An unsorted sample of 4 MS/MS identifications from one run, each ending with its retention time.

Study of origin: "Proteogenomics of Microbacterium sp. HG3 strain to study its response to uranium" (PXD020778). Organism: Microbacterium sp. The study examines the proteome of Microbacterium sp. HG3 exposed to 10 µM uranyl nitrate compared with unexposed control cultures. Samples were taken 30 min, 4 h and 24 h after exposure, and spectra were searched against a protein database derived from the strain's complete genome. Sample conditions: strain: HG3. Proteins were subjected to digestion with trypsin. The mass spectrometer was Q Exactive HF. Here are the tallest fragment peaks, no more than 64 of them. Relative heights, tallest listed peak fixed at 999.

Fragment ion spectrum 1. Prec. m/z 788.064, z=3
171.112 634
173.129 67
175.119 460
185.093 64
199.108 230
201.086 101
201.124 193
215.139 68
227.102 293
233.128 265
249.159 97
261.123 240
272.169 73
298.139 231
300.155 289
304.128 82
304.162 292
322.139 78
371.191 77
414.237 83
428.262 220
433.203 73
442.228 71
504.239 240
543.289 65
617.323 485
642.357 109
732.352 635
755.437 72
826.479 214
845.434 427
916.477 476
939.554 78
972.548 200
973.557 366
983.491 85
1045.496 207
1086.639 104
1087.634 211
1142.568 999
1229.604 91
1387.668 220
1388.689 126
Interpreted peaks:
b2	171.11
int TV-CO	173.13
y1	175.12
int SP	185.09
int PE-CO	199.11
int EA	201.09
int TV	201.12
int PE	227.10
int PEA	298.14
b3	300.16
int GYT-H2O	304.13
y2	304.16
int GYT	322.14
b4	371.19
a5	414.24
y3	433.20
b5	442.23
y4	504.24
y5	617.32
y6	732.35
y7	845.43
y8	916.48
y10	1142.57
y11	1229.60
y13	1387.67
Possible peptides:
  GIEAAGYTVLGTSPEAIDLAEER [99%]
Eluted at 88.2 min

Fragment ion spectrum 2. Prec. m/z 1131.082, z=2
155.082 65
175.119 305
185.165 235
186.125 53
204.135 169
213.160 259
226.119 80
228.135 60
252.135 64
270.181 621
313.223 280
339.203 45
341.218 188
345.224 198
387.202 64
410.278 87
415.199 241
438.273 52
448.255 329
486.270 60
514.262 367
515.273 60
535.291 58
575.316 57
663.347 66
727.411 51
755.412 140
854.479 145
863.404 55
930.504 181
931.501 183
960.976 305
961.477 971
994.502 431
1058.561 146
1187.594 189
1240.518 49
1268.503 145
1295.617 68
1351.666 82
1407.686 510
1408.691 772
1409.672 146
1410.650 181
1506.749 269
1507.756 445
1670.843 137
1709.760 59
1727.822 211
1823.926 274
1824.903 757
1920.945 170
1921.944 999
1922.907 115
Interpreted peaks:
y1	175.12
a2	185.17
b2	213.16
int GAP	226.12
int VGA	228.14
int PPG	252.14
b3	270.18
a4	313.22
b4	341.22
y3	345.22
a5	410.28
int PPGY	415.20
b5	438.27
y5	575.32
a8	727.41
b8	755.41
b9	854.48
y9	930.50
y9 isotope	931.50
y18(2+)	960.98
y10	1058.56
y11	1187.59
y13	1407.69
y13 isotope	1408.69
y14	1506.75
y14 isotope	1507.76
y18	1920.95
Possible peptides:
  LVGAPPGYVGYEQGGQLTEAVR [99%]
Eluted at 66.0 min

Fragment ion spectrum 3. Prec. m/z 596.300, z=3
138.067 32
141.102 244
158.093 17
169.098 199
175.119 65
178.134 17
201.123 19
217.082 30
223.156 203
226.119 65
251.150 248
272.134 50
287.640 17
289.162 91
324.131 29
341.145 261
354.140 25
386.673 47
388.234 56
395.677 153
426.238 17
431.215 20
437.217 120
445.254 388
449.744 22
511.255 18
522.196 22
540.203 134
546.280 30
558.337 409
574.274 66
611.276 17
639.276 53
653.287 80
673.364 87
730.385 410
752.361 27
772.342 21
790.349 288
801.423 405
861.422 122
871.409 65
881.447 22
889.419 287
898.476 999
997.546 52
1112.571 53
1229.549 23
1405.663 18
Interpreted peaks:
int PA-CO	141.10
y1-NH3	158.09
int PA	169.10
y1	175.12
int TD	217.08
a2	223.16
int PAG	226.12
b2	251.15
y3-NH3	272.13
b5(2+)	287.64
y3	289.16
int GEH	324.13
int PAGD	341.15
int HTD	354.14
b7-H2O(2+)	386.67
y4	388.23
b7(2+)	395.68
b4	437.22
y5	445.25
y10(2+)	449.74
int PAGDIG	511.26
a5	546.28
y6	558.34
b5	574.27
y7	673.36
y8	730.39
b7-H2O	772.34
b7	790.35
y9	801.42
a8	861.42
b8-H2O	871.41
y10-NH3	881.45
b8	889.42
y10	898.48
y11	997.55
y12	1112.57
b12	1229.55
Possible peptides:
  HLGEHTDVPAGDIGVGGR [99%]
Eluted at 22.2 min

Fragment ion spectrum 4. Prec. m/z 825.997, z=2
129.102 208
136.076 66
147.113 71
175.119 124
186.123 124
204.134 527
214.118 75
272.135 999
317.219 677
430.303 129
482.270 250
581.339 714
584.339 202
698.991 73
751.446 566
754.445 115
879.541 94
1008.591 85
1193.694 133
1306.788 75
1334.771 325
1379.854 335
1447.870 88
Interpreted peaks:
y1-H2O	129.10
y1	147.11
y2-H2O	186.12
y2	204.13
int NV	214.12
b2	272.14
y3	317.22
y4	430.30
b4	482.27
b5	581.34
b7	751.45
y7-H2O	754.45
b8	879.54
b9	1008.59
a12	1306.79
b12	1334.77
y13	1379.85
b13	1447.87
Possible peptides:
  RDPLVGLKENVIIGK [99%]
Eluted at 45.1 min